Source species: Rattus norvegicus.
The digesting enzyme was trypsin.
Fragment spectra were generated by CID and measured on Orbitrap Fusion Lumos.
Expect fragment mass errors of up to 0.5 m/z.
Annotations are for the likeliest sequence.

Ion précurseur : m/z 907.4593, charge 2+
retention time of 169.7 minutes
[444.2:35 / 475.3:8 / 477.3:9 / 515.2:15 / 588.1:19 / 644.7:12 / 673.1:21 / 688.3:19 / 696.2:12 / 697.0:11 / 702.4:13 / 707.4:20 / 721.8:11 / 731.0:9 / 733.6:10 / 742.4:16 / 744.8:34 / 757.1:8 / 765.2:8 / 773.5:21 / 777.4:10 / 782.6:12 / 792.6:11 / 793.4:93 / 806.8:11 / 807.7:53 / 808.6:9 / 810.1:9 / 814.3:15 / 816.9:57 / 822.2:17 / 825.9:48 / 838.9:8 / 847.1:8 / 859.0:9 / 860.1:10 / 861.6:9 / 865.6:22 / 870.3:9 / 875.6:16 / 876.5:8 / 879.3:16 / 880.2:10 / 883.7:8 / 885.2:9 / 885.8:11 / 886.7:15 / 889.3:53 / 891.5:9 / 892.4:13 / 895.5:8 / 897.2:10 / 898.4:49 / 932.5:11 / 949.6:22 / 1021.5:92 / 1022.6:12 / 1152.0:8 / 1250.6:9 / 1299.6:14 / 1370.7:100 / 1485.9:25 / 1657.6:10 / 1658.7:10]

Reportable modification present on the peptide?
Yes, specifically a TMT 6/10/11-plex tag on the N-terminus.

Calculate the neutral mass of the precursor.
1812.904 Da = 2 × (m/z − 1.00728).

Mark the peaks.
- b(2), 444.2
- b(3), 515.2
- b(11)^2, 744.8
- b(5), 793.4
- b(13)^2, 816.9
- y(8), 865.6
- p-H2O^2, 898.4
- b(6)-NH3, 932.5
- b(6), 949.6
- y(9), 1021.5
- y(9)+i, 1022.6
- y(11), 1299.6
- y(12), 1370.7
- y(13), 1485.9

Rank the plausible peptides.
[+229.1629]-VDAYDRPELSLGSY
Est. probability: 99%

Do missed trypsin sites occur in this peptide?
None were missed.

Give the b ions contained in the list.
b2, b3, b5, b6, b11 and b13.

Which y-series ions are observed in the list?
y8, y9, y11, y12 and y13.

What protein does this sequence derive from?
SEC24 homolog C, COPII coat complex component (Sec24c, A0A0G2K626), residues 495 to 508.